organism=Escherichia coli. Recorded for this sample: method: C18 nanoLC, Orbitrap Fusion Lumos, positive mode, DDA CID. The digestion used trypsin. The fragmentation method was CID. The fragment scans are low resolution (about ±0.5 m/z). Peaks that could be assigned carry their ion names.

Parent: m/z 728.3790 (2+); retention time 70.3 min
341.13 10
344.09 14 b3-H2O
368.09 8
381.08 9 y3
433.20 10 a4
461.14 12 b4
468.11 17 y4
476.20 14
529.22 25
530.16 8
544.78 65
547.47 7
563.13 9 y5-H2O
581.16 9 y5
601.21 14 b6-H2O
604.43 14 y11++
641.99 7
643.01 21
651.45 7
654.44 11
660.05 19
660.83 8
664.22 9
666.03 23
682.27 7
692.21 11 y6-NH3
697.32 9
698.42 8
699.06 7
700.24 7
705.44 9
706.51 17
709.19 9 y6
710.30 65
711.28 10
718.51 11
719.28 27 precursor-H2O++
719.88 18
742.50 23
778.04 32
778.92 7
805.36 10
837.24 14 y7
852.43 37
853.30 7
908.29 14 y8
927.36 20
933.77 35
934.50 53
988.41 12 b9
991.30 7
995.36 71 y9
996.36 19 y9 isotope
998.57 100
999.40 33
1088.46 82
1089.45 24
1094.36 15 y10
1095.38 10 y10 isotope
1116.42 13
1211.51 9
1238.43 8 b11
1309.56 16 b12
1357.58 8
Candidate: FTLVSAQQLSM(diox)AK (probable)
Mods: dioxidation on M11; Molecular formula: C63H106N16O21S; Calculated monoisotopic mass: 1454.7439 Da; Error: -0.3 ppm; Matched intensity: 27%; Bonds covered: 11 of 12; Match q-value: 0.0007; Source protein: Penicillin-binding protein activator LpoB (lpoB, P0AB39); Observed mass: 1454.743 Da